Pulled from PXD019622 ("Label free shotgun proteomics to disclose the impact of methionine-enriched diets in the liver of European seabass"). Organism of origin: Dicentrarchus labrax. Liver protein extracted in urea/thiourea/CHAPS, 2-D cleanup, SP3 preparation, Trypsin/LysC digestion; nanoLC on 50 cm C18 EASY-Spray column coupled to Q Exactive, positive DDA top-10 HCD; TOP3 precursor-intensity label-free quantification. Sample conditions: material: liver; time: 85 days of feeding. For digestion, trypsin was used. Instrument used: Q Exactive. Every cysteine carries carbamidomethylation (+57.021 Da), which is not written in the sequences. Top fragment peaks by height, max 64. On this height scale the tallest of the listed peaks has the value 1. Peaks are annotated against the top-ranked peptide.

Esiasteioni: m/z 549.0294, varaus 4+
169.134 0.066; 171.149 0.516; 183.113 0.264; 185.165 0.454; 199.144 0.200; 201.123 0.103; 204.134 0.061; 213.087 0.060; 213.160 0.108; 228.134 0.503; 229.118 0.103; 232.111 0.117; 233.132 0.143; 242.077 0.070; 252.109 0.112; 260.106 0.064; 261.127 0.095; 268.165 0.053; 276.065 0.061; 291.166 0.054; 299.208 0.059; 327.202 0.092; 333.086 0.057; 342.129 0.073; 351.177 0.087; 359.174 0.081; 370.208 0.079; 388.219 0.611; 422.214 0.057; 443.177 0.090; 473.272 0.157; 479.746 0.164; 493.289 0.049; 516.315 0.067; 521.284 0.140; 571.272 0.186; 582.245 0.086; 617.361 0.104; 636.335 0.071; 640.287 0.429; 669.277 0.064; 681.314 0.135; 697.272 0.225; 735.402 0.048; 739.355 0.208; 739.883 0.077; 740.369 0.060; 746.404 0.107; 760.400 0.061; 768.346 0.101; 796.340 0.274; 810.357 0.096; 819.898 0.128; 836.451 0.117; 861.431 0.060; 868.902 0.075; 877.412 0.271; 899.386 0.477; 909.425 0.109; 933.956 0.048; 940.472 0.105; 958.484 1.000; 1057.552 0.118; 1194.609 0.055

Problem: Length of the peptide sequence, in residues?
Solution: The peptide has 21 residues.

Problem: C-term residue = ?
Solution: Lysine [K].

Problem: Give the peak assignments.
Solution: 958.484: y9+, 388.219: y4+, 228.134: b3+, 877.412: y16++, 571.272: PDETK internal, 479.746: y9++, 819.898: y15++, 1057.552: y10+, 746.404: y7+, 940.472: y9-H2O+, 617.361: y6+, 327.202: b4+, 443.177: PDET internal, 351.177: NHV internal, 370.208: y4-H2O+, 739.883: y14++, 868.902: y16-NH3++, 342.129: PDE internal, 516.315: y5+, 204.134: y2+, 861.431: y8+, 299.208: a4+, 333.086: DCG internal, 422.214: y8-H2O++, 1194.609: y11+, 291.166: y3+, 933.956: y17++

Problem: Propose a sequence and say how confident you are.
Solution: GAVVIDCGINHVPDETKPSGK
Chance of being right: 99%
Probable co-eluting peptide: VVCVGMNYR (2+), giving 199.144: b2+, 359.174: b3+, 640.287: y5+, 739.355: y6+, 899.386: y7+